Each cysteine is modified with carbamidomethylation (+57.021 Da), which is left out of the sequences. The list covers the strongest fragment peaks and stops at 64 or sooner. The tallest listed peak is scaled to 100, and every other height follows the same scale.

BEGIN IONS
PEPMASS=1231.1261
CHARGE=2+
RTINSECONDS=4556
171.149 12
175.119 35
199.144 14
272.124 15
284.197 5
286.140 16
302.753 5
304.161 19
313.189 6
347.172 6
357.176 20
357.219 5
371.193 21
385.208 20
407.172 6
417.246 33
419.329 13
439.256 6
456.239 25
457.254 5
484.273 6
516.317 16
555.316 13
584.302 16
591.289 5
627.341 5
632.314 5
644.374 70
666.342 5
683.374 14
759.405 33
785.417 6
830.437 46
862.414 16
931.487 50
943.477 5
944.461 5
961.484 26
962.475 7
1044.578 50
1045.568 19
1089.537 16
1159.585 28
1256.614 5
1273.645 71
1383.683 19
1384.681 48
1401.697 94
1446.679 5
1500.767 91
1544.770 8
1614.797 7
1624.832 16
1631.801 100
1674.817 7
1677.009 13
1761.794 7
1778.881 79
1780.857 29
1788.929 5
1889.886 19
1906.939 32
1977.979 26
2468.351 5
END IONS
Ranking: {"VVGDLAQFMVQNDLTADQVLER": 0.99}
Formula: C106H173N29O36S
Monoisotopic mass: 2460.2319 Da
Bonds covered: 19 of 21
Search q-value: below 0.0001
Peak identities:
171.149 → a2
175.119 → y1
199.144 → b2
272.124 → VGD internal
286.140 → GDL internal
304.161 → y2
313.189 → LAQ internal
347.172 → AQF internal
357.176 → GDLA internal
371.193 → b4
385.208 → VGDL internal
417.246 → y3
484.273 → b5
516.317 → y4
555.316 → b6
627.341 → y5-17
644.374 → y5
666.342 → b7-17
683.374 → b7
759.405 → y6
830.437 → b8
931.487 → y8
943.477 → b9-18
944.461 → b9-17
961.484 → b9
1044.578 → y9
1159.585 → y10
1256.614 → y11-17
1273.645 → y11
1383.683 → y12-18
1384.681 → y12-17
1401.697 → y12
1500.767 → y13
1614.797 → b15-17
1631.801 → b15
1778.881 → y15
1889.886 → y16-17
1906.939 → y16
1977.979 → y17

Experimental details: Sample: Drosophila melanogaster. Recorded for this sample: material: flight muscle. Enzyme: trypsin. Setup: Q Exactive HF, HCD.